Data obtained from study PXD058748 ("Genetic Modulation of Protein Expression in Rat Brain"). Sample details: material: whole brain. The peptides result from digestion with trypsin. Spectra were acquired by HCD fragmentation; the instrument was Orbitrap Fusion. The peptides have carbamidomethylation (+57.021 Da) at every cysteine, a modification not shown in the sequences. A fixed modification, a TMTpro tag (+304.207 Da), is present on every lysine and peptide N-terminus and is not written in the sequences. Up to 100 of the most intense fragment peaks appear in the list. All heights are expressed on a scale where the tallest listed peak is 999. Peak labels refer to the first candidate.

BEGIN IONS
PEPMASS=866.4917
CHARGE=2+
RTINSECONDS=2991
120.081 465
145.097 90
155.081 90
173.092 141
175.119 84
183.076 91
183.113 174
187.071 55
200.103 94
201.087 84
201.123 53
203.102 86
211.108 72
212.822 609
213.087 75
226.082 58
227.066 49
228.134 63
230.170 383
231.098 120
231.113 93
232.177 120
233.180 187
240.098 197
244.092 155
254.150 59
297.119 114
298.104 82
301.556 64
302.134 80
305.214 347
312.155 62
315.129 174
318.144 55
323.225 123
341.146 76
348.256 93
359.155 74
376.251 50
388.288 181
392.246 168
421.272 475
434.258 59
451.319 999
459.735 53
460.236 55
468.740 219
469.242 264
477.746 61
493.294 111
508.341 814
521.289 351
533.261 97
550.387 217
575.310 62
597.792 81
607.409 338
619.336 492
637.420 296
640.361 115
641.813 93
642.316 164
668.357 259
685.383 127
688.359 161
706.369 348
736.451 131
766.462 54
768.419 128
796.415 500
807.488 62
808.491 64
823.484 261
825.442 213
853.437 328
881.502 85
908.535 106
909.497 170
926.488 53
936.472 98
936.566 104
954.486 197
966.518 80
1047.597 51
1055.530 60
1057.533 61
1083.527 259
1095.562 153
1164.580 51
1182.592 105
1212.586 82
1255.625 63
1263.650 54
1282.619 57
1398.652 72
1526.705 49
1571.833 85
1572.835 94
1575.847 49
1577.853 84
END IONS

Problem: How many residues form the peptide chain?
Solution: 10 residues in total.

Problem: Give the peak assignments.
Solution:
ion	m/z
y1 +K	451.319
y2 +V	550.387
y3 +S	637.420
y4 +E	766.462
y5 +G	823.484
y6 +L	936.566
b1 +S	392.246
b2 +E	521.289
b3 +F	668.357
b4 +Q	796.415
b5 +L	909.497
b6 +G	966.518
b7 +E	1095.562
b8 +S	1182.592
y7-NH3	1047.597
b8-H2O	1164.580
b9-H2O	1263.650
a2	493.294
a3	640.361
a4	768.419
a5	881.502
immonium F	120.081
tag ion	305.214

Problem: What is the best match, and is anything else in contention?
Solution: SEFQLGESVK [confident, 99%]

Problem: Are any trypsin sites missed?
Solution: It has none.

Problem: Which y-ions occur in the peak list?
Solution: y1, y2, y3, y4, y5 and y6.

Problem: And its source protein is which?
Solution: Guanine nucleotide-binding protein subunit alpha-12 (Gna12, Q63210), residues 169 to 178.